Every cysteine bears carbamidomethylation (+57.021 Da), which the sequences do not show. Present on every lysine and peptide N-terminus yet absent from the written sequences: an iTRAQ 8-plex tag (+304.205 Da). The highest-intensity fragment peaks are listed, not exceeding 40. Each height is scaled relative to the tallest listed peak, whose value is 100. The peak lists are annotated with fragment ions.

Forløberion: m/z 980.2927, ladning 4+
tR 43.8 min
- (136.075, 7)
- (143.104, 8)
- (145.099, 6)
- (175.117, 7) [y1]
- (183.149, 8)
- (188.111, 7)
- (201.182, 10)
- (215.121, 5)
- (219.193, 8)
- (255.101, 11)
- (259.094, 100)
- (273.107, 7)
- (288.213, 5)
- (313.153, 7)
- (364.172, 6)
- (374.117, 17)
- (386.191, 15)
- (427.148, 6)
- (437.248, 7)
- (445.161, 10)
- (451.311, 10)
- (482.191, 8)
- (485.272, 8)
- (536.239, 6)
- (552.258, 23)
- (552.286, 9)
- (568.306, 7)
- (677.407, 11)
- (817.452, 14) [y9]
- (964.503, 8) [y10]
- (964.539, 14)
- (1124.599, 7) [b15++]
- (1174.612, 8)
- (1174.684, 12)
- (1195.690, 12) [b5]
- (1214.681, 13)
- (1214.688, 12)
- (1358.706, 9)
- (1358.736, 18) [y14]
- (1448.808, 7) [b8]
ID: EKEEAPVGFTPPELDPNTPSPIFGGSTGGLLR
Reliability: tentative
Alternative assignments: none
Precursor neutral mass: 3917.142 Da

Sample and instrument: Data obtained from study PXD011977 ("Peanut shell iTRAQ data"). The sample is from Arachis hypogaea. Conditions of this sample: run type: fraction series; material: shell; extract: high-pH reversed-phase peptide fraction; itraq channels: mixed treatment conditions. Enzymatic digestion was performed using trypsin. Note that the instrument was TripleTOF 5600.